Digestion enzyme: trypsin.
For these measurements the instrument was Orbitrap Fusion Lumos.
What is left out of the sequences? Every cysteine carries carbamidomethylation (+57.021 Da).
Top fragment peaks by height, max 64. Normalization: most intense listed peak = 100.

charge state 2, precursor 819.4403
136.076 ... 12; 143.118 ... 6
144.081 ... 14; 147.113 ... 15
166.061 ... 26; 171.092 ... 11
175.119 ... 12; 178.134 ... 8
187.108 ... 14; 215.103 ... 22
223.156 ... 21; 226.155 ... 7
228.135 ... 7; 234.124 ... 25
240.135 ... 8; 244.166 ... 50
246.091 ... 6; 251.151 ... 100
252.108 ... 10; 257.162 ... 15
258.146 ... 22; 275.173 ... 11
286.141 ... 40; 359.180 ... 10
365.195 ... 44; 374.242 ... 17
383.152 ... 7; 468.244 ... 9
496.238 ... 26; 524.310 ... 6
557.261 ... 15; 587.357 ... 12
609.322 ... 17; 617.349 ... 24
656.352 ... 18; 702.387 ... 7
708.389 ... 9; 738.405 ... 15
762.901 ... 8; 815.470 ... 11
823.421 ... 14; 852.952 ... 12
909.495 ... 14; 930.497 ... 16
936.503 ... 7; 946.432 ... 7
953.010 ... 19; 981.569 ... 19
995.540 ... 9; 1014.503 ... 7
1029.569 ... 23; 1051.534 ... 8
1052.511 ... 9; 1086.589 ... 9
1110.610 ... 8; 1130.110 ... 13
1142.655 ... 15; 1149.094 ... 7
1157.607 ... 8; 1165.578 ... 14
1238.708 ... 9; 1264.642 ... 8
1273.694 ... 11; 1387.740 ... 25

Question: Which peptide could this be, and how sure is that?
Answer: LHNMIVDLDNVVQK 99%

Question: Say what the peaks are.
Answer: {"147.113": "y1+", "187.108": "int VD-CO", "215.103": "int VD", "223.156": "a2+", "228.135": "int VQ", "246.091": "int NM", "251.151": "b2+", "257.162": "y2-H2O+", "258.146": "y2-NH3+", "275.173": "y2+", "359.180": "int NMI", "365.195": "b3+", "374.242": "y3+", "383.152": "int HNM", "468.244": "a4+", "496.238": "b4+", "587.357": "y5+", "609.322": "b5+", "702.387": "y6+", "708.389": "b6+", "762.901": "y13++", "815.470": "y7+", "823.421": "b7+", "930.497": "y8+", "936.503": "b8+", "1029.569": "y9+", "1051.534": "b9+", "1142.655": "y10+", "1165.578": "b10+", "1264.642": "b11+", "1273.694": "y11+", "1387.740": "y12+"}

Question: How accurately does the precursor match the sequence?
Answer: m/z calculated: 819.4376. Resulting error: +3.3 ppm.

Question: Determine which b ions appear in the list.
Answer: b2, b3, b4, b5, b6, b7, b8, b9, b10 and b11.

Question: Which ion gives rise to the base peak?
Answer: The ion at m/z 251.151 is b2+, corresponding to the first 2 residues (LH), charge 1+.

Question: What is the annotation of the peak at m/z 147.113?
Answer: The ion observed at m/z 147.113 is y1+. It represents the last residue (K), charge 1+.